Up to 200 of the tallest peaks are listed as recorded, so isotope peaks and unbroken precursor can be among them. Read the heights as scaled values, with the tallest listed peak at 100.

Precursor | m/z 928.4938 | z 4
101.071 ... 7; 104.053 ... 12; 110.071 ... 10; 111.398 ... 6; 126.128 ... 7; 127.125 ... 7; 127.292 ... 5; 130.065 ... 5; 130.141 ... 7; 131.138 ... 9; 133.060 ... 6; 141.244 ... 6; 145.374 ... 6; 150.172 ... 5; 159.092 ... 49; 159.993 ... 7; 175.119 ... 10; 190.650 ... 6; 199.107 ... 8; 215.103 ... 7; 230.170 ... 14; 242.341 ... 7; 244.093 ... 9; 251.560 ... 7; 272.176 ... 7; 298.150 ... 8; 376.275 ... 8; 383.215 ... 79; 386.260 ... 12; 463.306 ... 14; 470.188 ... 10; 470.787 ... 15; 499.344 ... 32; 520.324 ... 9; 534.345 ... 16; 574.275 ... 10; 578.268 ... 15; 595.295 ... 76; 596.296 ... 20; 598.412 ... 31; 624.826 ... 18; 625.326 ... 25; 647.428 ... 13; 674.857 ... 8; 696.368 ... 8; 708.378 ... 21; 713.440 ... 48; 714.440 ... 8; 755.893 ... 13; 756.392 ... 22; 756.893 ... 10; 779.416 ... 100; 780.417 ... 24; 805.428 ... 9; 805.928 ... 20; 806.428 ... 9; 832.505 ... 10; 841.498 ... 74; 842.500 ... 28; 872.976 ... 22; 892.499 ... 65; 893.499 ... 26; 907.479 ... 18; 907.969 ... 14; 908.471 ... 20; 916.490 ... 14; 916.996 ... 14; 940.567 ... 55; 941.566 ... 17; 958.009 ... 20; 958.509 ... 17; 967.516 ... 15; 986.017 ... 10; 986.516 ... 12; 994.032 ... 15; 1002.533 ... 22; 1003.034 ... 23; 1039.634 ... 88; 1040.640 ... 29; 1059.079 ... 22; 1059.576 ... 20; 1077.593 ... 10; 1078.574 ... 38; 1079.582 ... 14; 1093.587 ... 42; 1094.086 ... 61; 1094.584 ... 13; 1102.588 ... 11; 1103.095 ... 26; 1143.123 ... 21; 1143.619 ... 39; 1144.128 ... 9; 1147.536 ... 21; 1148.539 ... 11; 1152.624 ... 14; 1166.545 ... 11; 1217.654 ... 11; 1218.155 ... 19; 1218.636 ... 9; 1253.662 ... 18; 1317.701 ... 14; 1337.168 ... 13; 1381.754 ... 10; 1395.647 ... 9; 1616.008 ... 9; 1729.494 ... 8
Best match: (+229.16)-VGIVDQVVPEDQVHSTALSVMAQWLAIPDHAR, 99%
Modified residues: a TMT 6/10/11-plex tag on the N-terminus; Elemental formula: C162[13C]4H265N44[15N]O49S; Calculated monoisotopic mass: 3709.9453 Da; Mass error: +0.2 ppm; Intensity explained: 73%; Protein match: Enoyl-CoA delta isomerase 1 (ECI1, A0ABI7WFY7); Taxon: Felis catus; Order not shown by the fragments: V1-G2, P9-H14, T16-A17, V20-M21, A22-Q23, P28-D29, H30-A31
Peaks accounted for:
Imm-Q: 101.071
Imm-M: 104.053
Imm-H: 110.071
reporter: 126.128
reporter: 127.125
reporter: 130.141
reporter: 131.138
Imm-W: 159.092
y1+: 175.119
VD internal: 215.103
cleaved tag: 230.170
DQ internal: 244.093
y5++: 298.150
y3+: 383.215
b2+: 386.260
PEDQ internal: 470.188
b3+: 499.344
y5-NH3+: 578.268
y5+: 595.295
y5+ iso1: 596.296
b4+: 598.412
y6+: 708.378
b5+: 713.440
b5+ iso1: 714.440
y7+: 779.416
y7+ iso1: 780.417
b6+: 841.498
b6+ iso1: 842.500
b14++: 872.976
y8+: 892.499
y8+ iso1: 893.499
b15-H2O++: 907.479
b15++: 916.490
b15++ iso1: 916.996
b7+: 940.567
b7+ iso1: 941.566
b16-H2O++: 958.009
b16-H2O++ iso1: 958.509
b17++: 1002.533
b17++ iso1: 1003.034
b8+: 1039.634
b8+ iso1: 1040.640
b18++: 1059.079
b18++ iso1: 1059.576
y9+: 1078.574
y9+ iso1: 1079.582
b19-H2O++: 1093.587
b19-H2O++ iso1: 1094.086
b19-H2O++ iso2: 1094.584
b19++: 1102.588
b19++ iso1: 1103.095
b20-H2O++: 1143.123
b20-NH3++: 1143.619
b20-NH3++ iso1: 1144.128
b21++: 1217.654
b21++ iso1: 1218.155

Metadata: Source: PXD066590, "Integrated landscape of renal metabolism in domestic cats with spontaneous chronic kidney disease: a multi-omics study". Organism: Felis catus. Experimental condition: material: kidney medulla. Proteins were cut into peptides with trypsin. Spectrometer: Orbitrap Fusion Lumos.